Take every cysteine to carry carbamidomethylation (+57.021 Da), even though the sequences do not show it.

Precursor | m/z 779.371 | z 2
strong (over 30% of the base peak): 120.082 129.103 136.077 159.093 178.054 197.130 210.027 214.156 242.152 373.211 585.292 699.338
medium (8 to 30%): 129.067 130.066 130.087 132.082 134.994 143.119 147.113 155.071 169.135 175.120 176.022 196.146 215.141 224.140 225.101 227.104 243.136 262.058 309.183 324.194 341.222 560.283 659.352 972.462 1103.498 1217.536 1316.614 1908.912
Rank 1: QLVNMCINPDPEK - firm, 99%
Calculated monoisotopic mass: 1556.7327 Da | Bond coverage: 8 of 12 | Organism: Homo sapiens | Measured neutral mass: 1556.727 Da | Order not shown by the fragments: Q1-L2, C6-I7, P9-D10, P11-E12
Peak assignments:
147.113: y1
373.211: y3
585.292: y5
699.338: y6
972.462: y8
1103.498: y9
1217.536: y10
1316.614: y11
242.152: b2
341.222: b3
129.103: y1-H2O
130.087: y1-NH3
224.140: b2-H2O
324.194: b3-NH3
214.156: a2

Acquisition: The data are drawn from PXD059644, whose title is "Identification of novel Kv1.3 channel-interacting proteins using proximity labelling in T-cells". Organism of origin: Homo sapiens. Proximity-labelling proteomics to find proteins interacting with the Kv1.3 potassium channel in Jurkat T cells. TurboID was fused to the N or C terminus of Kv1.3, or to a C-terminal fusion lacking the PDZ-binding motif, and stably expressed. Biotinylated proteins (streptavidin pull-down) and whole-cell proteomes were compared with untransduced control cells (n=3 per group). Sample details: strain: Jurkat clone E6-1; material: cells; medium: RPMI-1640 with 10% FBS. The peptides come from proteins digested with trypsin. These spectra were measured on Q Exactive. Fragments with a clear isotope pattern were recalculated as singly charged ions.